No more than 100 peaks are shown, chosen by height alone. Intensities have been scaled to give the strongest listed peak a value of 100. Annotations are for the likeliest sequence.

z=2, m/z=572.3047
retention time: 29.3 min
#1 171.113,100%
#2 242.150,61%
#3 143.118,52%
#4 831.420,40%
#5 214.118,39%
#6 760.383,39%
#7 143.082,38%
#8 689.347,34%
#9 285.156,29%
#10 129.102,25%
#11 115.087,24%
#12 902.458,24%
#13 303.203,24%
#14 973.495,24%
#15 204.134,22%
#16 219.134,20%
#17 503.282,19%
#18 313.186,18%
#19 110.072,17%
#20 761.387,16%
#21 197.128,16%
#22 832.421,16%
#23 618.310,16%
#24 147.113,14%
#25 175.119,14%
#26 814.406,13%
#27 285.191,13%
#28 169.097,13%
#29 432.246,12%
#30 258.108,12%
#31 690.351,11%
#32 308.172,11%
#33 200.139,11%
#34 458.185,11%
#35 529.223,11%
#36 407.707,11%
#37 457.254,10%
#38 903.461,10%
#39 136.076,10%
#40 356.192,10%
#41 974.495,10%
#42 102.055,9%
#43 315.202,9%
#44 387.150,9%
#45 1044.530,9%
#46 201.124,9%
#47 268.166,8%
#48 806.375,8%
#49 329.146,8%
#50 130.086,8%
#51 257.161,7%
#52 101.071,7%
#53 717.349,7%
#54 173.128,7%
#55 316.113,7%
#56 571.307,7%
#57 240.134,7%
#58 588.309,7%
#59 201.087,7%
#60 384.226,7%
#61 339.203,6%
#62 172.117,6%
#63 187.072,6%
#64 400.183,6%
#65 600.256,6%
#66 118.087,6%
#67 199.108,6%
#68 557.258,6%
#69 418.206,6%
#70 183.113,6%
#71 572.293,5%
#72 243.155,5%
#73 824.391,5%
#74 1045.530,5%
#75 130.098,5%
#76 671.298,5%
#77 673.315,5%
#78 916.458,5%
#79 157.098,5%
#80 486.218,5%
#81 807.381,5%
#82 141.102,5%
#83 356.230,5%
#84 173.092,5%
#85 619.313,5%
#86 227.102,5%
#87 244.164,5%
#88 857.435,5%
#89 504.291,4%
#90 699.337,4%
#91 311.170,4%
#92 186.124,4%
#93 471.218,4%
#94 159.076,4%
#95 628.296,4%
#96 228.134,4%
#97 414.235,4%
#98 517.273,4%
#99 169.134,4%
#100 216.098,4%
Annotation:
* 147.113 = y1 +K
* 204.134 = y2 +G
* 303.203 = y3 +V
* 432.246 = y4 +E
* 503.282 = y5 +A
* 618.310 = y6 +D
* 689.347 = y7 +A
* 760.383 = y8 +A
* 831.420 = y9 +A
* 902.458 = y10 +A
* 973.495 = y11 +A
* 1044.530 = y12 +A
* 171.113 = b2 +VA
* 242.150 = b3 +A
* 313.186 = b4 +A
* 384.226 = b5 +A
* 129.102 = y1-H2O
* 130.086 = y1-NH3
* 186.124 = y2-H2O
* 285.191 = y3-H2O
* 414.235 = y4-H2O
* 143.118 = a2
* 356.230 = a5
* 115.087 = internal-AA-CO
* 143.082 = internal-AA
* 157.098 = internal-VG
* 159.076 = internal-AD-CO
* 173.092 = internal-AE-CO
* 187.072 = internal-AD
* 201.087 = internal-AE
* 214.118 = internal-AAA
* 258.108 = internal-AAD
* 285.156 = internal-AAAA
* 316.113 = internal-DAE
* 329.146 = internal-AAAD
* 387.150 = internal-ADAE
* 102.055 = immonium E
* 172.117 = b2 M+1
* 243.155 = b3 M+1
* 504.291 = y5 M+1
* 619.313 = y6 M+1
* 690.351 = y7 M+1
* 761.387 = y8 M+1
* 832.421 = y9 M+1
* 903.461 = y10 M+1
* 974.495 = y11 M+1
* 1045.530 = y12 M+1
Leading candidate: VAAAAAADAEVGK, firm, 99%
Modifications: none
Molecular formula: C48H82N14O18
Calculated mass: 1142.5932 Da
Precursor error: +1.5 ppm
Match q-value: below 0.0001
Protein: tRNA (cytosine(34)-C(5))-methyltransferase (Nsun2, Q9W4M9)
Position in protein: 688-700
Taxon: Drosophila melanogaster
Neutral mass: 1142.595 Da
Order not shown by the fragments: none

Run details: The biological material was derived from Drosophila melanogaster. Protease: trypsin. Acquisition details: instrument Q Exactive, fragmentation HCD.